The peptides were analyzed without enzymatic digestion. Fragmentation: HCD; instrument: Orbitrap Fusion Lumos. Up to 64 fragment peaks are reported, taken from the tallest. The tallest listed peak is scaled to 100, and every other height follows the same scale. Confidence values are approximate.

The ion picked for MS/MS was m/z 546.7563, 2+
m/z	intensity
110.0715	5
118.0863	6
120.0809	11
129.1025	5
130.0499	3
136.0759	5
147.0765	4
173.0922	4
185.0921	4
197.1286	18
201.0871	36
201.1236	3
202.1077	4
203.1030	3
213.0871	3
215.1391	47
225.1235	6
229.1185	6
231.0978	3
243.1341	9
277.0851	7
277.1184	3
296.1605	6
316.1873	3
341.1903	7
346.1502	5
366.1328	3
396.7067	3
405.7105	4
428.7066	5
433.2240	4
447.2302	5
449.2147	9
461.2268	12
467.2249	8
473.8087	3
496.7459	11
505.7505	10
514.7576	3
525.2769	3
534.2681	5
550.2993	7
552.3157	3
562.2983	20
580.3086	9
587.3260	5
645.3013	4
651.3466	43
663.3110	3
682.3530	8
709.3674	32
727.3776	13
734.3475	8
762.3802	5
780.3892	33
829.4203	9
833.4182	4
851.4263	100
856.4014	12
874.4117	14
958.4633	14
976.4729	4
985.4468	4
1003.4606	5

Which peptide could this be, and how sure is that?
ETVHLFM[Oxidation]EA
Probability: 0.99

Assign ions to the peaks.
mz,ion
366.1328,y3
231.0978,b2
467.2249,b4
580.3086,b5
727.3776,b6
874.4117,b7
1003.4606,b8
201.0871,y2-H2O
213.0871,b2-H2O
449.2147,b4-H2O
562.2983,b5-H2O
709.3674,b6-H2O
856.4014,b7-H2O
428.7066,b7-H2O(2+)
985.4468,b8-H2O
203.1030,a2
552.3157,a5
514.7576,precursor-CH4SO(2+)
110.0715,imm. H
120.0809,imm. F

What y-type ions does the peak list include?
y3.

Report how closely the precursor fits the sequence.
Expected m/z 546.7551; deviation +2.1 ppm.

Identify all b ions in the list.
b2, b4, b5, b6, b7 and b8.

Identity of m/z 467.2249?
m/z: 467.2249 | Ion: b4 | Description: the first 4 residues (ETVH), charge 1+